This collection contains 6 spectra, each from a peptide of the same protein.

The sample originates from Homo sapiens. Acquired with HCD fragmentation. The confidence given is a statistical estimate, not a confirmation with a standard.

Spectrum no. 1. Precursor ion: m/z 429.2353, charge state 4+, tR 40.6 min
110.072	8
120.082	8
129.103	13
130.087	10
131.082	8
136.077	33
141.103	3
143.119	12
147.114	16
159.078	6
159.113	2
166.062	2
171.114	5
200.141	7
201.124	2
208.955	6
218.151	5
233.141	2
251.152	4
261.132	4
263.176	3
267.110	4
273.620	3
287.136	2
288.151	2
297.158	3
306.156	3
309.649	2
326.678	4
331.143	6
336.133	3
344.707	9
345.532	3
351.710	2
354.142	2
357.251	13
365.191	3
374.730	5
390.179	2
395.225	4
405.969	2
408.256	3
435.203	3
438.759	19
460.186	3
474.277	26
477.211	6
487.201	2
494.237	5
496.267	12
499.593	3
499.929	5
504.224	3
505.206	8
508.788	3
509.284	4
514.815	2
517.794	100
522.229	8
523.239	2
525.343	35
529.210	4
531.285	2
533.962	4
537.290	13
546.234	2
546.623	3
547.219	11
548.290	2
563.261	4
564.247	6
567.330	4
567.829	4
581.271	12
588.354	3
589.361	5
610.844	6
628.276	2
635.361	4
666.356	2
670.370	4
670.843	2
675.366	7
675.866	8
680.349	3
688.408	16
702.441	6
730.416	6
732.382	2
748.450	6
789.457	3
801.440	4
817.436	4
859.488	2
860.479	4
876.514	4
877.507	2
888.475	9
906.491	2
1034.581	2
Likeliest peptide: NIHESVSAQIRKNFA [99%]
Fragment ions: 110.072: imm H | 120.082: imm F | 131.082: int SA-CO | 159.078: int SA | 200.141: a2 | 251.152: int IH | 267.110: int HE | 287.136: int SAQ | 336.133: int HES-H2O | 345.532: y9+++ | 354.142: int HES | 365.191: b3 | 374.730: y6++ | 438.759: y7++ | 474.277: y8++ | 477.211: b4-NH3 | 494.237: b4 | 496.267: y13+++ | 508.788: y9-H2O++ | 509.284: y9-NH3++ | 517.794: y9++ | 533.962: y14+++ | 563.261: b5-H2O | 564.247: b5-NH3 | 567.330: y10++ | 567.829: y10++ isotope | 581.271: b5 | 610.844: y11++ | 635.361: y5 | 666.356: y12-H2O++ | 675.366: y12++ | 675.866: y12++ isotope | 748.450: y6 | 859.488: y7-NH3 | 876.514: y7 | 1034.581: y9

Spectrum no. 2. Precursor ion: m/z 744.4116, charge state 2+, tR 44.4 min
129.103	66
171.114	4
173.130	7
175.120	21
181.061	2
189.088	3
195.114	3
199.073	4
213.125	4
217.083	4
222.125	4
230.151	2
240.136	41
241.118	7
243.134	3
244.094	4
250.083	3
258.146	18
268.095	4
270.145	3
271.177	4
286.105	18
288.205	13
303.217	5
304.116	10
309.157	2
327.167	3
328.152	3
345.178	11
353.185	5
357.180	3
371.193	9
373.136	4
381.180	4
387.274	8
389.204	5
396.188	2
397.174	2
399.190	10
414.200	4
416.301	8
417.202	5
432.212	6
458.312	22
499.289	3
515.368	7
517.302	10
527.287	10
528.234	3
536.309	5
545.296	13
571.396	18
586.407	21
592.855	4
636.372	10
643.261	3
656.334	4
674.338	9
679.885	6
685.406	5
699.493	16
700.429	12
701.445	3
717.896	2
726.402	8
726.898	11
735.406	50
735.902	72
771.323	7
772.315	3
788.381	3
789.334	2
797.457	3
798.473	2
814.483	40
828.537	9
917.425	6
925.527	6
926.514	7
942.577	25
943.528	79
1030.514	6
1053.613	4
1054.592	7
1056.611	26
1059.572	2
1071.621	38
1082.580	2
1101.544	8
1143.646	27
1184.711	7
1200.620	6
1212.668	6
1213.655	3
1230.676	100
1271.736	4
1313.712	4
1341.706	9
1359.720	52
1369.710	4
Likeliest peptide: KESSIENEIAVLR [99%]
Fragment ions: 171.114: int AV | 175.120: y1 | 189.088: int ES-CO | 199.073: int ES-H2O | 217.083: int ES | 230.151: a2 | 240.136: b2-H2O | 241.118: b2-NH3 | 243.134: int IE | 244.094: int EN | 258.146: b2 | 271.177: y2-NH3 | 286.105: int ESS-H2O | 288.205: y2 | 304.116: int ESS | 327.167: b3-H2O | 328.152: b3-NH3 | 345.178: b3 | 357.180: int IEN | 373.136: int ENE | 387.274: y3 | 414.200: b4-H2O | 417.202: int ESSI | 432.212: b4 | 458.312: y4 | 517.302: a5 | 527.287: b5-H2O | 545.296: b5 | 571.396: y5 | 656.334: b6-H2O | 674.338: b6 | 735.406: p-H2O++ | 735.902: p-NH3++ | 788.381: b7 | 797.457: y7-NH3 | 814.483: y7 | 917.425: b8 | 943.528: y8 | 1030.514: b9 | 1056.611: y9 | 1101.544: b10 | 1143.646: y10 | 1200.620: b11 | 1212.668: y11-H2O | 1213.655: y11-NH3 | 1230.676: y11 | 1313.712: b12 | 1341.706: y12-H2O | 1359.720: y12

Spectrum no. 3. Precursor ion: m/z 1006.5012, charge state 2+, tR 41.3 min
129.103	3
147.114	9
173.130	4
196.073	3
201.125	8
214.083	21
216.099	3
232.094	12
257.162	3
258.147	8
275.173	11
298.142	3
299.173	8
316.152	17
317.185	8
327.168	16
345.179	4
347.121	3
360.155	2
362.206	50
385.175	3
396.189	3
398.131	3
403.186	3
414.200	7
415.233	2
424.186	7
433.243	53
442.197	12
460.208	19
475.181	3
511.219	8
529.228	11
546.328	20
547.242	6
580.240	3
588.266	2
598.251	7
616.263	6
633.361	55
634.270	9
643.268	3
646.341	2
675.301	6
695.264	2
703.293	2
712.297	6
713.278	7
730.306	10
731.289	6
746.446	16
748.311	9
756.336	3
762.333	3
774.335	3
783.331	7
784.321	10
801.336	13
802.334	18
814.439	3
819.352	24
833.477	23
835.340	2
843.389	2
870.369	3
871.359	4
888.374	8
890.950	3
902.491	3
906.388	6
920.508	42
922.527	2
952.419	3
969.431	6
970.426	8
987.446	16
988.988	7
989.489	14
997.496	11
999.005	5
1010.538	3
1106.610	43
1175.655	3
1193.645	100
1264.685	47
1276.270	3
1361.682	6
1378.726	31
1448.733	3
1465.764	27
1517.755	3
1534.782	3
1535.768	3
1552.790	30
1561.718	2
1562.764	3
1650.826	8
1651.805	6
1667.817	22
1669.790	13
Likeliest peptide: GSSLDSSNASVSSSLSLASQK [99%]
Fragment ions: 129.103: y1-H2O | 147.114: y1 | 173.130: int SL-CO | 201.125: int SL | 214.083: b3-H2O | 216.099: int SQ | 232.094: b3 | 257.162: y2-H2O | 258.147: y2-NH3 | 275.173: y2 | 298.142: int SLD-H2O | 316.152: int SLD | 317.185: a4 | 327.168: b4-H2O | 345.179: b4 | 360.155: int SSNA | 362.206: y3 | 403.186: int SSLD | 415.233: y4-H2O | 433.243: y4 | 442.197: b5-H2O | 460.208: b5 | 529.228: b6-H2O | 546.328: y5 | 547.242: b6 | 616.263: b7-H2O | 633.361: y6 | 634.270: b7 | 730.306: b8-H2O | 731.289: b8-NH3 | 746.446: y7 | 748.311: b8 | 801.336: b9-H2O | 802.334: b9-NH3 | 819.352: b9 | 833.477: y8 | 888.374: b10-H2O | 890.950: y18++ | 902.491: y9-H2O | 906.388: b10 | 920.508: y9 | 987.446: b11-H2O | 997.496: p-H2O++ | 1106.610: y11 | 1193.645: y12 | 1264.685: y13 | 1378.726: y14 | 1448.733: y15-NH3 | 1465.764: y15 | 1534.782: y16-H2O | 1535.768: y16-NH3 | 1552.790: y16 | 1667.817: y17

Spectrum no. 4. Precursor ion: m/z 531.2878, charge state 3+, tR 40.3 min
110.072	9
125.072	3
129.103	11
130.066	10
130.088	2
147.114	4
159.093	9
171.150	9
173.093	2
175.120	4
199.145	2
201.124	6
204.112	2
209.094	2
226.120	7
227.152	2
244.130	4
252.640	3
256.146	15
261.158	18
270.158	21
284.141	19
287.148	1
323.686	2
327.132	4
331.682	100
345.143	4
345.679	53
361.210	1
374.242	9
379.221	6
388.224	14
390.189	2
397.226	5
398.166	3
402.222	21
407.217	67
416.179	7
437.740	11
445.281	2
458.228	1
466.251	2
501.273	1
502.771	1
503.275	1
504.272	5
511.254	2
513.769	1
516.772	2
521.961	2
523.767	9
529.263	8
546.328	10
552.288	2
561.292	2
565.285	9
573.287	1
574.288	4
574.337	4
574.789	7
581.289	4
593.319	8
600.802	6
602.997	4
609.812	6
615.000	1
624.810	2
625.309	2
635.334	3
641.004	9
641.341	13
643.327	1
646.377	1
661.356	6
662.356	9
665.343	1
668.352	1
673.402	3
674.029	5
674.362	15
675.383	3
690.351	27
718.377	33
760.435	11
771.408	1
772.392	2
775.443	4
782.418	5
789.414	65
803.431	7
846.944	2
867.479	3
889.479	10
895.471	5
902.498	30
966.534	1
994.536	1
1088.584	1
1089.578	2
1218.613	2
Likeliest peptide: [+42.0106]-ARHPWIAGDTALNK [99%]
Fragment ions: 110.072: imm H | 129.103: y1-H2O | 130.088: y1-NH3 | 147.114: y1 | 159.093: imm W | 173.093: int TA | 204.112: b3++ | 244.130: y2-NH3 | 252.640: b4++ | 256.146: int PW-CO | 261.158: y2 | 270.158: b2 | 284.141: int PW | 345.143: int AGDT | 345.679: b5++ | 374.242: y3 | 379.221: a3 | 390.189: b3-NH3 | 397.226: int PWI | 402.222: b6++ | 407.217: b3 | 437.740: b7++ | 445.281: y4 | 466.251: b8++ | 504.272: b4 | 523.767: b9++ | 546.328: y5 | 565.285: b10-H2O++ | 574.288: b10++ | 593.319: y11++ | 600.802: b11-H2O++ | 609.812: b11++ | 661.356: y6 | 662.356: a5 | 690.351: b5 | 718.377: y7 | 771.408: y8-H2O | 772.392: y8-NH3 | 775.443: a6 | 789.414: y8 | 803.431: b6 | 902.498: y9 | 1088.584: y10 | 1089.578: y10 isotope | 1218.613: b11

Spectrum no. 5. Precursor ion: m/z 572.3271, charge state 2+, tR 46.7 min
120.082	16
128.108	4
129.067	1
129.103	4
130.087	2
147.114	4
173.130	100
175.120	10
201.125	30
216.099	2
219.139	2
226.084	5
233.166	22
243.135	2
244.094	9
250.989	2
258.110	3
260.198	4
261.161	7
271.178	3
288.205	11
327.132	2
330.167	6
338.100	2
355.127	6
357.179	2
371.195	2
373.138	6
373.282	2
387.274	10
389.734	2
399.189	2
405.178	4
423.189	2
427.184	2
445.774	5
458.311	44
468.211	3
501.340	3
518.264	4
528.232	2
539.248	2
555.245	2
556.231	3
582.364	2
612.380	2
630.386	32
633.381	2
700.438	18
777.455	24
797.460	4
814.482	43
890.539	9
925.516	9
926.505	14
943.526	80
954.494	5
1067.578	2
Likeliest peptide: SIENEIAVLR [99%]
Fragment ions: 173.130: a2 | 175.120: y1 | 201.125: b2 | 216.099: int EN-CO | 226.084: int EN-H2O | 243.135: int IE | 244.094: int EN | 271.178: y2-NH3 | 288.205: y2 | 330.167: b3 | 355.127: int ENE-H2O | 357.179: int IEN | 373.138: int ENE | 387.274: y3 | 427.184: b4-NH3 | 458.311: y4 | 555.245: b5-H2O | 556.231: b5-NH3 | 700.438: y6 | 797.460: y7-NH3 | 814.482: y7 | 925.516: y8-H2O | 926.505: y8-NH3 | 943.526: y8

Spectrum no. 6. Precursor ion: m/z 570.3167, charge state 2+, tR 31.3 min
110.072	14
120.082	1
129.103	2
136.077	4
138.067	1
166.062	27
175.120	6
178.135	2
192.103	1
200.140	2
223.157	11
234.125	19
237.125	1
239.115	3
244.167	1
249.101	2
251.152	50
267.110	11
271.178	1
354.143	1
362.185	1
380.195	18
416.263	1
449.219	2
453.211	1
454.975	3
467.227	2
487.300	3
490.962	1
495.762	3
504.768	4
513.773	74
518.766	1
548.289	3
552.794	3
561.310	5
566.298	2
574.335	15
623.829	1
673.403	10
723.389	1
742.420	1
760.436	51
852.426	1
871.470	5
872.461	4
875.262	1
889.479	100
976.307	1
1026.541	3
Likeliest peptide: IHESVSAQIR [99%]
Fragment ions: 110.072: imm H | 175.120: y1 | 223.157: a2 | 239.115: int HE-CO | 249.101: int HE-H2O | 251.152: b2 | 267.110: int HE | 271.178: y2-NH3 | 354.143: int HES | 362.185: b3-H2O | 380.195: b3 | 416.263: y3 | 449.219: b4-H2O | 453.211: int HESV | 467.227: b4 | 487.300: y4 | 504.768: y9-H2O++ | 513.773: y9++ | 548.289: b5-H2O | 561.310: p-H2O++ | 566.298: b5 | 574.335: y5 | 673.403: y6 | 742.420: y7-H2O | 760.436: y7 | 852.426: b8 | 871.470: y8-H2O | 889.479: y8 | 1026.541: y9

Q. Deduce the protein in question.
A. Calcium/calmodulin-dependent protein kinase type 1D (CAMK1D, Q8IU85).

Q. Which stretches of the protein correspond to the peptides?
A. KESSIENEIAVLR (62-74), SIENEIAVLR (65-74), ARHPWIAGDTALNK (274-287), NIHESVSAQIRKNFA (288-302), IHESVSAQIR (289-298), GSSLDSSNASVSSSLSLASQK (325-345).

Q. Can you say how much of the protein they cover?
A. Together they cover 63 out of 385 residues (16%).